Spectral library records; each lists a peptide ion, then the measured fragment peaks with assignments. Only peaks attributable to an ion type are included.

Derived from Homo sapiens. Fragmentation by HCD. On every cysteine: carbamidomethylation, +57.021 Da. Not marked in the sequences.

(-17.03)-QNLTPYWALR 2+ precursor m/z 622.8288
136.076|2% [imm(Y)]
159.092|1% [imm(W)]
175.119|7% [y1]
187.145|3% [int. LT-CO]
197.129|1% [int. LT-H2O]
215.140|7% [int. LT]
226.083|3% [b2]
233.129|8% [int. PY-CO]
261.124|5% [int. PY]
288.204|3% [y2]
311.172|12% [a3]
339.167|11% [b3]
359.241|9% [y3]
403.222|11% [y6++]
412.219|2% [a4]
422.205|7% [b4-H2O]
423.188|11% [b4-NH3]
440.215|22% [b4]
447.203|3% [int. PYW]
453.747|2% [y7++]
518.240|3% [int. PYWA]
528.294|2% [y4-NH3]
545.321|17% [y4]
613.820|1% [parent-H2O++]
631.324|2% [int. PYWAL]
708.384|9% [y5]
788.414|2% [y6-NH3]
805.437|100% [y6]
906.484|6% [y7]
Est. probability: 0.99

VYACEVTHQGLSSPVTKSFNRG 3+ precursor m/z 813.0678
110.072|15% [imm(H)]
120.081|8% [imm(F)]
133.043|18% [imm(C(cam))]
136.076|100% [imm(Y)]
169.134|12% [int. PV-CO]
197.129|6% [int. PV]
201.123|4% [int. VT]
207.113|9% [int. YA-CO]
232.075|8% [int. AC]
235.107|6% [int. YA]
235.144|77% [a2]
239.114|8% [int. TH]
262.086|3% [int. CE-CO]
263.139|35% [b2]
266.125|6% [int. HQ]
290.080|7% [int. CE]
334.176|7% [b3]
361.116|7% [int. ACE]
367.171|5% [int. THQ]
389.148|5% [int. CEV]
405.217|4% [y7++]
436.230|7% [int. HQGL]
460.184|3% [int. ACEV]
494.267|8% [y9-H2O++]
503.278|14% [y9++]
546.795|3% [y10++]
708.379|12% [y6]
807.918|4% [y15++]
809.427|26% [y7]
908.498|9% [y8]
1005.548|29% [y9]
1088.036|4% [y20++]
1092.578|8% [y10]
1179.606|15% [y11]
1292.695|3% [y12]
1349.718|11% [y13]
1477.777|5% [y14]
Est. probability: 0.99

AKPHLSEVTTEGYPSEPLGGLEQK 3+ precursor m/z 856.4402
129.103|12% [y1-H2O]
136.076|26% [imm(Y)]
167.082|3% [int. PS-H2O]
185.093|6% [int. PS]
200.140|5% [b2]
235.120|4% [int. PH]
258.145|2% [y2-NH3]
275.172|4% [y2]
288.118|5% [int. TEG]
296.124|18% [int. PSE-H2O]
314.136|18% [int. PSE]
421.245|6% [y8++]
485.766|3% [y9++]
523.783|6% [b10-H2O++]
564.278|3% [int. PHLSE]
567.313|2% [int. PLGGLE]
568.804|3% [y11-H2O++]
574.318|6% [y5]
577.809|79% [y11++]
588.310|4% [b11-H2O++]
597.314|7% [b11++]
625.826|21% [b12++]
631.343|19% [y6]
659.344|7% [y12++]
663.345|7% [int. PHLSEV]
707.358|23% [b13++]
744.427|7% [y7]
755.884|2% [b14++]
841.480|77% [y8]
862.486|11% [b8]
863.911|7% [b16++]
952.503|2% [y9-H2O]
963.532|8% [b9]
970.527|9% [y9]
1057.550|15% [y10]
1136.602|9% [y11-H2O]
1137.589|3% [y11-NH3]
1154.608|100% [y11]
1193.618|7% [b11]
1250.632|22% [b12]
1374.689|6% [y13]
1395.680|3% [b13-H2O]
1413.716|35% [b13]
Est. probability: 0.99

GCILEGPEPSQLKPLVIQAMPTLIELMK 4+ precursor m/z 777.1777
218.059|42% [b2]
227.103|9% [int. PE]
227.175|4% [int. IL]
242.151|12% [int. QL]
243.134|10% [int. LE]
278.153|4% [y2]
284.125|9% [int. EGP]
294.181|9% [int. PTL-H2O]
295.141|2% [int. PSQ-H2O]
300.156|3% [int. LEG]
303.147|2% [a3]
310.212|13% [int. PLV]
312.192|10% [int. PTL]
313.150|7% [int. PSQ]
313.189|6% [int. IQA]
331.144|33% [b3]
356.219|8% [int. ILE]
391.238|7% [y3]
425.277|4% [int. PTLI]
426.235|10% [int. PSQL]
438.307|5% [int. KPLV]
444.230|9% [b4]
472.778|7% [y8++]
520.280|11% [y4]
545.275|3% [a5]
573.272|9% [b5]
630.297|3% [b6]
633.366|14% [y5]
667.407|17% [int. PTLIEL]
746.446|10% [y6]
847.497|10% [y7]
856.390|3% [b8]
926.531|3% [y8-H2O]
944.549|100% [y8]
1075.595|14% [y9]
1146.632|19% [y10]
1257.671|2% [y11-NH3]
1274.691|6% [y11]
1275.690|8% [y11 isotope]
1387.774|3% [y12]
1696.965|3% [y15]
Est. probability: 0.99

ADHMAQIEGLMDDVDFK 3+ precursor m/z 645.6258
101.071|16% [imm(Q)]
102.056|28% [imm(E)]
104.053|30% [imm(M)]
110.072|15% [imm(H)]
120.081|46% [imm(F)]
129.103|28% [y1-H2O]
130.087|10% [y1-NH3]
143.118|23% [int. GL-CO]
147.113|22% [y1]
171.113|10% [int. GL]
187.071|8% [b2]
215.139|8% [int. IE-CO]
243.134|9% [int. IE]
247.075|7% [int. MD]
294.182|56% [y2]
300.156|21% [int. IEG]
306.120|7% [b3-H2O]
324.131|28% [b3]
327.637|8% [b6++]
330.130|11% [int. DDV]
362.102|16% [int. MDD]
362.171|18% [int. VDF]
409.209|30% [y3]
427.176|9% [a4]
445.157|12% [int. DDVD]
455.171|28% [b4]
468.204|7% [b9-H2O++]
508.277|22% [y4]
526.208|39% [b5]
623.304|25% [y5]
626.271|10% [a6]
654.267|100% [b6]
738.331|66% [y6]
767.351|38% [b7]
869.371|80% [y7]
896.392|12% [b8]
953.414|46% [b9]
982.455|9% [y8]
1039.477|47% [y9]
1066.498|10% [b10]
1150.516|7% [y10-H2O]
1168.521|10% [y10]
Est. probability: 0.99

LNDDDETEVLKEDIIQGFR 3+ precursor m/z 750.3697
120.081|3% [imm(F)]
175.118|3% [y1]
200.139|10% [a2]
211.107|14% [b2-NH3]
228.134|58% [b2]
242.187|3% [int. LK]
310.676|3% [y5++]
343.161|9% [b3]
379.207|14% [y3]
441.161|3% [b4-NH3]
486.256|3% [int. LKED]
507.267|20% [y4]
553.304|9% [y9++]
609.842|5% [y10++]
620.351|18% [y5]
659.375|3% [y11++]
659.882|4% [y11++ isotope]
712.675|3% [y18+++]
723.896|4% [y12++]
733.440|4% [y6]
744.696|19% [parent-NH3+++]
758.840|3% [b13++]
774.423|12% [y13++]
774.928|14% [y13++ isotope]
838.945|9% [y14++]
839.448|14% [y14++ isotope]
848.466|4% [y7]
896.459|22% [y15++]
953.975|35% [y16++]
977.499|10% [y8]
1011.488|100% [y17++]
1014.400|3% [b9-NH3]
1059.986|5% [y18-NH3++]
1060.494|11% [y18-NH3++ isotope]
1068.512|39% [y18++]
1069.013|57% [y18++ isotope]
1105.590|3% [y9]
Est. probability: 0.99